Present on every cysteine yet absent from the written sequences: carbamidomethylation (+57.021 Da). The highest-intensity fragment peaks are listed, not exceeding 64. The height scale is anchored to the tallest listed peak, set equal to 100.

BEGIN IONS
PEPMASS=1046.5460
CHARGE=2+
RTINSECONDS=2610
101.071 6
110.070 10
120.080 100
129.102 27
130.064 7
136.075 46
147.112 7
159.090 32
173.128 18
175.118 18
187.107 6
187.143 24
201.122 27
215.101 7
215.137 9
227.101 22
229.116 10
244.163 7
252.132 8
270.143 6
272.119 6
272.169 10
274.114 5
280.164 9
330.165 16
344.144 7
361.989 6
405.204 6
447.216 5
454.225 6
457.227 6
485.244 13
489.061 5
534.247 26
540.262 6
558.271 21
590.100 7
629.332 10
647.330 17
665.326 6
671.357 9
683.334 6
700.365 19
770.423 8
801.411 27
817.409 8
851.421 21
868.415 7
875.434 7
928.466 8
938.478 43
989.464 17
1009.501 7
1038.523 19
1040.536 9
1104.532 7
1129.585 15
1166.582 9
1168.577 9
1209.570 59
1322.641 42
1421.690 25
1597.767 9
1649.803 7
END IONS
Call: TLDLDIVLYGNEVIETER
Posterior probability: 99%
Could also be: none
Mods: none
Formula: C92H150N22O33
Theoretical neutral mass: 2091.0736 Da
Precursor mass error: +1.9 ppm
Explained intensity: 34%
Bonds covered: 12 of 17
Peak annotations: 136.075 (imm(Y)), 175.118 (y1), 187.143 (a2), 215.137 (b2), 330.165 (b3), 344.144 (int DLD), 405.204 (y3), 457.227 (int LDLD), 534.247 (y4), 540.262 (b5-18), 558.271 (b5), 647.330 (y5), 671.357 (b6), 770.423 (b7), 875.434 (y7), 1209.570 (y10), 1322.641 (y11), 1649.803 (y14)

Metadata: The sample material stems from Vibrio cholerae O1 biovar El Tor str. N16961. Recorded for this sample: material: cell lysate immunoprecipitate; genotype: wild type with empty vector control; treatment: anti-FLAG pull-down; medium: LB; time: mid-log phase. Proteins were subjected to digestion with trypsin. Acquisition: HCD on Q Exactive Plus.